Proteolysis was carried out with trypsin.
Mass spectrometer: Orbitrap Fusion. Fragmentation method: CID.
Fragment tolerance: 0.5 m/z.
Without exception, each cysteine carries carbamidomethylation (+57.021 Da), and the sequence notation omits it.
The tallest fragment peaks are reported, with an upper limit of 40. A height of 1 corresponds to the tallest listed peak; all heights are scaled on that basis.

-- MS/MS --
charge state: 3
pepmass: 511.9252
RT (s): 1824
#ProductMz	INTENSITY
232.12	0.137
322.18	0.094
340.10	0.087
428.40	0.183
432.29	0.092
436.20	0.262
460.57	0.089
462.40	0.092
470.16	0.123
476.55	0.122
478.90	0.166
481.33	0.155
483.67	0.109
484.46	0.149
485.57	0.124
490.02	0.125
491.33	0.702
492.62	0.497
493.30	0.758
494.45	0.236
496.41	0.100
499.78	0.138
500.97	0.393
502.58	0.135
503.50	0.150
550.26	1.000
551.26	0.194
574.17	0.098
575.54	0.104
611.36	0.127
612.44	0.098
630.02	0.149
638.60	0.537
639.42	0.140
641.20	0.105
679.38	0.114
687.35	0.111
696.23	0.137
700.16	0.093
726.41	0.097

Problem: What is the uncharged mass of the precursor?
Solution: The calculation (m/z − 1.00728) × 3 returns 1532.754 Da.

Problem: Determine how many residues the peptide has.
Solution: Length: 15 residues.

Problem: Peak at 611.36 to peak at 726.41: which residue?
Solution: Gap of 115.05 observed, consistent with residue mass 115.03 for aspartate (D).

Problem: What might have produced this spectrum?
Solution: AAVRNVDEEGGGFGR
Assignment confidence: 99%
Lower-ranked matches: none

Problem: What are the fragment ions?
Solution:
ion	m/z
y2 +GR	232.12
y4 +GF	436.20
y5 +G	493.30
y6 +G	550.26
y7 +E	679.38
y7++	340.10
y9++ +DE	462.40
y13++	696.23
b6	611.36
b7 +D	726.41
b8++ +E	428.40
b9++ +E	492.62
y5 iso1	494.45
y6 iso1	551.26

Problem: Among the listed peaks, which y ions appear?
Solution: y2, y4, y5, y6, y7, y9 and y13.

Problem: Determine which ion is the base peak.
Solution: For m/z 550.26, the assignment is y6: the last 6 residues (GGGFGR), charge 1+.

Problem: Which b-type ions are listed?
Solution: b6, b7, b8 and b9.